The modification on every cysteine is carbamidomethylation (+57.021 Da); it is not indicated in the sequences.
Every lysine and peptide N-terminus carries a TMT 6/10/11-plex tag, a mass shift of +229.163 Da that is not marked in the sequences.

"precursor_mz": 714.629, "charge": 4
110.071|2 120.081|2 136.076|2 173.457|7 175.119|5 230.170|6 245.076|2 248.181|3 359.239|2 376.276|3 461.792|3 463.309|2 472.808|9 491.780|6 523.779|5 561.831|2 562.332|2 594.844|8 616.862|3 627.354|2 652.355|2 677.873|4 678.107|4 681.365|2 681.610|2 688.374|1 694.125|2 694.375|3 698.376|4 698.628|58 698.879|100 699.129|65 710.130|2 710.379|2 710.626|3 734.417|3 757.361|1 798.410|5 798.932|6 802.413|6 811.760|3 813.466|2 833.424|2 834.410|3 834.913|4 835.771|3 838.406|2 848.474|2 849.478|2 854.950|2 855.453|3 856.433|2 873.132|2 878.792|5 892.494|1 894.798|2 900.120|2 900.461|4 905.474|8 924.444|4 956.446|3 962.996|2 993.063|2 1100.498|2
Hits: {"LGLM[Oxidation]RDDTIYEDEDVKEAIR": "very likely"}
Modified residues: oxidation on M4
Molecular formula: C117[13C]8H205N29[15N]2O42S
Cleavages seen: 9 of 19
Source protein: Cytochrome b-c1 complex subunit 7 (UQCRB, P14927)
Position in protein: 30-49
Species: Homo sapiens
Measured neutral mass: 2854.487 Da
Residues the ladder does not order: L1-D6, Y10-E11, E13-D14, V15-E17, A18-I19
Interpreted peaks:
110.071|2 [none] 120.081|2 [none] 136.076|2 [immonium Y] 173.457|7 [none] 175.119|5 [y1] 230.170|6 [tag ion] 245.076|2 [none] 248.181|3 [none] 359.239|2 [y3] 376.276|3 [none] 461.792|3 [none] 463.309|2 [none] 472.808|9 [y6++] 491.780|6 [none] 523.779|5 [b7++] 561.831|2 [none] 562.332|2 [none] 594.844|8 [y8++] 616.862|3 [none] 627.354|2 [none] 652.355|2 [y9++] 677.873|4 [none] 678.107|4 [none] 681.365|2 [none] 681.610|2 [none] 688.374|1 [none] 694.125|2 [none] 694.375|3 [none] 698.376|4 [none] 698.628|58 [parent-CH4SO++++] 698.879|100 [parent-CH4SO++++ isotope] 699.129|65 [parent-CH4SO++++ 2nd isotope] 710.130|2 [parent-H2O++++] 710.379|2 [parent-H2O++++ isotope] 710.626|3 [parent-H2O++++ 2nd isotope] 734.417|3 [none] 757.361|1 [none] 798.410|5 [y11++] 798.932|6 [none] 802.413|6 [none] 811.760|3 [none] 813.466|2 [none] 833.424|2 [none] 834.410|3 [b12++] 834.913|4 [b12++ isotope] 835.771|3 [none] 838.406|2 [none] 848.474|2 [none] 849.478|2 [none] 854.950|2 [y12++] 855.453|3 [y12++ isotope] 856.433|2 [none] 873.132|2 [none] 878.792|5 [none] 892.494|1 [none] 894.798|2 [none] 900.120|2 [none] 900.461|4 [none] 905.474|8 [y13++] 924.444|4 [none] 956.446|3 [b14++] 962.996|2 [y14++] 993.063|2 [none] 1100.498|2 [none]

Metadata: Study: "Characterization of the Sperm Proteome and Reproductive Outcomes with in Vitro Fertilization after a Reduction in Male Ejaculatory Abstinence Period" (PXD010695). Sampled organism(s): Homo sapiens. Experimental condition: material: sperm from semen; clinical group: normal. Cleavage enzyme: trypsin. Peptides were fragmented with HCD and the spectra were recorded on Orbitrap Fusion.